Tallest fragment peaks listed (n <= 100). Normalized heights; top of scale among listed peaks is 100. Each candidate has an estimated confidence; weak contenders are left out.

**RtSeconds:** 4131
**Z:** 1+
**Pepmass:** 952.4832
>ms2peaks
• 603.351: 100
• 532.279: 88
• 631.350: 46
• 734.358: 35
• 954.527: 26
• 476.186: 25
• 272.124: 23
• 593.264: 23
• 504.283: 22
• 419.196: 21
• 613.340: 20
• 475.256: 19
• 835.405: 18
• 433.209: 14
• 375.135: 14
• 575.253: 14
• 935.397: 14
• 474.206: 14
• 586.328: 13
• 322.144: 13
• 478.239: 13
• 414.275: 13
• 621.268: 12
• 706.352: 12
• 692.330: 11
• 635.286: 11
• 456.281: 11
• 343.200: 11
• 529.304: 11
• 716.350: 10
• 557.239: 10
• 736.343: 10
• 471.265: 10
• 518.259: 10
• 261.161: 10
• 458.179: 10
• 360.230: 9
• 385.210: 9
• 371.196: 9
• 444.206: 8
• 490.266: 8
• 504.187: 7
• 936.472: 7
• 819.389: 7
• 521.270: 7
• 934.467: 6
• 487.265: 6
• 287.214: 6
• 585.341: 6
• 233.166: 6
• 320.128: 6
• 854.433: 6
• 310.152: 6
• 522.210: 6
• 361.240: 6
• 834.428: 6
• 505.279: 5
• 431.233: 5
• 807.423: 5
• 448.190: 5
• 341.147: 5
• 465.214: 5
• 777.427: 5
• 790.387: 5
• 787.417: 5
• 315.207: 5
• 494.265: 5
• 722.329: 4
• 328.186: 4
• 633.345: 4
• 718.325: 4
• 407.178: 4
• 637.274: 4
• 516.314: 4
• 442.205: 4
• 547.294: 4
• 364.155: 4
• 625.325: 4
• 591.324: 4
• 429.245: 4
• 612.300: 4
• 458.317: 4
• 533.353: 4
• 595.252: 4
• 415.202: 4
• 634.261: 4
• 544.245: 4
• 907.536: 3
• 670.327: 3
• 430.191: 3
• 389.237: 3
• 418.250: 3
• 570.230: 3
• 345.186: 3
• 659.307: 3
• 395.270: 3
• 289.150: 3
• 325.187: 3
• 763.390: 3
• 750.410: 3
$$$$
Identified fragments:
y3 +CTV: 322.144
y5 +GV: 478.239
y6 +D: 593.264
y7 +V: 692.330
b2 +FL: 261.161
b3 +V: 360.230
b4 +D: 475.256
b5 +G: 532.279
b6 +V: 631.350
b7 +C: 734.358
b8 +T: 835.405
y6-H2O: 575.253
b6-H2O: 613.340
b7-H2O: 716.350
a2: 233.166
a5: 504.283
a6: 603.351
p-H2O: 934.467
int(VDG): 272.124
int(LVD): 328.186
int(VDGV): 371.196
int(DGVC): 375.135
int(LVDG): 385.210
a5 13C: 505.279
What it could be:
  FLVDGVCTV (99%)
Mods: none
Precursor mass error: +2.5 ppm
Intensity explained: 51%
Backbone bonds with an ion: 7 of 8
From protein: Spartin (SPART, Q8N0X7)

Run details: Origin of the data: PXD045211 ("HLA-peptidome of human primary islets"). The sample material stems from Homo sapiens. Sample conditions: material: pancreatic islets; clinical group: non-diabetic donor; treatment: none (untreated); extract: HLA class I-bound peptides (W6/32 immunoprecipitation). These peptides were analyzed without prior protease digestion. Which instrument? timsTOF SCP.